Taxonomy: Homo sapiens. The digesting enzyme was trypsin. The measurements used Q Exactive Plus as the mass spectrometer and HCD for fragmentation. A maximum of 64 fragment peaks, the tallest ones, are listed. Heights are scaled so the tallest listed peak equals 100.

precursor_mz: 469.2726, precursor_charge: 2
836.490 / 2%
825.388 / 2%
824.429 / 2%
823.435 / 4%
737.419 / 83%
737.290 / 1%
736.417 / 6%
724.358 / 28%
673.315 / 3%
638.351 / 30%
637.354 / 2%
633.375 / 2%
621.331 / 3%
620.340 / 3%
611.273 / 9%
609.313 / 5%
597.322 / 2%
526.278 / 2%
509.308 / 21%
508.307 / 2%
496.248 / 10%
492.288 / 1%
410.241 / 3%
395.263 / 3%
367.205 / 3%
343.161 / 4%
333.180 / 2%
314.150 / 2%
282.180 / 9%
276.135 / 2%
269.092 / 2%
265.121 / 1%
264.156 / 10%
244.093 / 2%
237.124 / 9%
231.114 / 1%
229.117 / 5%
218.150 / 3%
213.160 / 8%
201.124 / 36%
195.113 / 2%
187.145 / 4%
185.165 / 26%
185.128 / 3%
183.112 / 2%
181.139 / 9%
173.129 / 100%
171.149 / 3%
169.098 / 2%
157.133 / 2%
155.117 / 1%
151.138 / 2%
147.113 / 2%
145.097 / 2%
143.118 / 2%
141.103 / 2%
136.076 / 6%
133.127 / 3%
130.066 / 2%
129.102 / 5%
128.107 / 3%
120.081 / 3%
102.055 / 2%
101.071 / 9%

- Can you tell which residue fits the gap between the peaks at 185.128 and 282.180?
  The difference is 97.052, which corresponds to proline (P), residue mass 97.053.

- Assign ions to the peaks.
    185.128 y1 +R(+10.01)
  282.180 y2 +P
  395.263 y3 +L
  509.308 y4 +N
  638.351 y5 +E
  737.419 y6 +V
  836.490 y7 +V
  201.124 b2 +TV
  620.340 y5-H2O
  183.112 b2-H2O
  173.129 a2
  229.117 int(VE)
  244.093 int(EN)
  343.161 int(VEN)
  102.055 E immonium

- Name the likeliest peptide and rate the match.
  TVVENLPR(+10.01)
Match confidence: secure
Runners-up: nothing close